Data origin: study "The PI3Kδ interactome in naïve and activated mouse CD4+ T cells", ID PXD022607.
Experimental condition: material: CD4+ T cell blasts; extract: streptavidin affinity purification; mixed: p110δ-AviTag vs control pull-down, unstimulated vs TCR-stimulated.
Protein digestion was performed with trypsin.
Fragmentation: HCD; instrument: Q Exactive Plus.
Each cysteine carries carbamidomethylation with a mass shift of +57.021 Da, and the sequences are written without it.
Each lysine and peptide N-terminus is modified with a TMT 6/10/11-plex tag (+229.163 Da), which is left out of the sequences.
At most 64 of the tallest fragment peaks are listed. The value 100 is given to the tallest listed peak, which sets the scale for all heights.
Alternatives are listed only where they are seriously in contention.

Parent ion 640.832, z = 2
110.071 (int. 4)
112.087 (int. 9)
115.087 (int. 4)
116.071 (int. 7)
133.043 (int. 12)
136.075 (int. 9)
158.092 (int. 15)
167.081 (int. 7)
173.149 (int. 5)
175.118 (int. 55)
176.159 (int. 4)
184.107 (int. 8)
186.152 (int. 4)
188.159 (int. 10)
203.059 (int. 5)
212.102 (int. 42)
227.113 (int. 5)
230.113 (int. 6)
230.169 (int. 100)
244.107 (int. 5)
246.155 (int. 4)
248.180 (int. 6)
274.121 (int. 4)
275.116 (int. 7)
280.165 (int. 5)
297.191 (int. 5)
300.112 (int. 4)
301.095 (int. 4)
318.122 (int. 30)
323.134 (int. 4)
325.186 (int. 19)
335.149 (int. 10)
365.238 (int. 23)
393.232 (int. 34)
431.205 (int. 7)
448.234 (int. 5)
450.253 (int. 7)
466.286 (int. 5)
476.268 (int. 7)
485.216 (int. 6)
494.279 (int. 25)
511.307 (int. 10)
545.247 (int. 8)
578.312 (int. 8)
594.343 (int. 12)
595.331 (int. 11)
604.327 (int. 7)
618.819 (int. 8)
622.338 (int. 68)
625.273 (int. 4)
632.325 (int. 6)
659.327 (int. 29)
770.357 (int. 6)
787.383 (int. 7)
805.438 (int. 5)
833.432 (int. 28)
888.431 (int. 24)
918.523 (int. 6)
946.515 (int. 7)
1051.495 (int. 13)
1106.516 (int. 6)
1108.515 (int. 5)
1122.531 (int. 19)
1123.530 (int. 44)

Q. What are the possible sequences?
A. YTQPNICR (confidence 99%)

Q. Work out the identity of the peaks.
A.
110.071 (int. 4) [?]
112.087 (int. 9) [imm R-NH3]
115.087 (int. 4) [?]
116.071 (int. 7) [?]
133.043 (int. 12) [imm C(cam)]
136.075 (int. 9) [imm Y]
158.092 (int. 15) [y_1-NH3]
167.081 (int. 7) [?]
173.149 (int. 5) [?]
175.118 (int. 55) [y_1]
176.159 (int. 4) [?]
184.107 (int. 8) [internal PN-CO]
186.152 (int. 4) [?]
188.159 (int. 10) [?]
203.059 (int. 5) [?]
212.102 (int. 42) [internal PN]
227.113 (int. 5) [?]
230.113 (int. 6) [internal TQ]
230.169 (int. 100) [cleaved tag]
244.107 (int. 5) [?]
246.155 (int. 4) [?]
248.180 (int. 6) [?]
274.121 (int. 4) [internal IC]
275.116 (int. 7) [?]
280.165 (int. 5) [?]
297.191 (int. 5) [?]
300.112 (int. 4) [?]
301.095 (int. 4) [?]
318.122 (int. 30) [y_2-NH3]
323.134 (int. 4) [?]
325.186 (int. 19) [internal PNI]
335.149 (int. 10) [y_2]
365.238 (int. 23) [a_1]
393.232 (int. 34) [b_1]
431.205 (int. 7) [y_3-NH3]
448.234 (int. 5) [y_3]
450.253 (int. 7) [?]
466.286 (int. 5) [a_2]
476.268 (int. 7) [b_2-H2O]
485.216 (int. 6) [internal PNIC]
494.279 (int. 25) [b_2]
511.307 (int. 10) [?]
545.247 (int. 8) [y_4-NH3]
578.312 (int. 8) [?]
594.343 (int. 12) [a_3]
595.331 (int. 11) [?]
604.327 (int. 7) [b_3-H2O]
618.819 (int. 8) [?]
622.338 (int. 68) [b_3]
625.273 (int. 4) [?]
632.325 (int. 6) [parent-NH3^2]
659.327 (int. 29) [y_5]
770.357 (int. 6) [y_6-NH3]
787.383 (int. 7) [y_6]
805.438 (int. 5) [a_5]
833.432 (int. 28) [b_5]
888.431 (int. 24) [y_7]
918.523 (int. 6) [a_6]
946.515 (int. 7) [b_6]
1051.495 (int. 13) [?]
1106.516 (int. 6) [?]
1108.515 (int. 5) [?]
1122.531 (int. 19) [?]
1123.530 (int. 44) [?]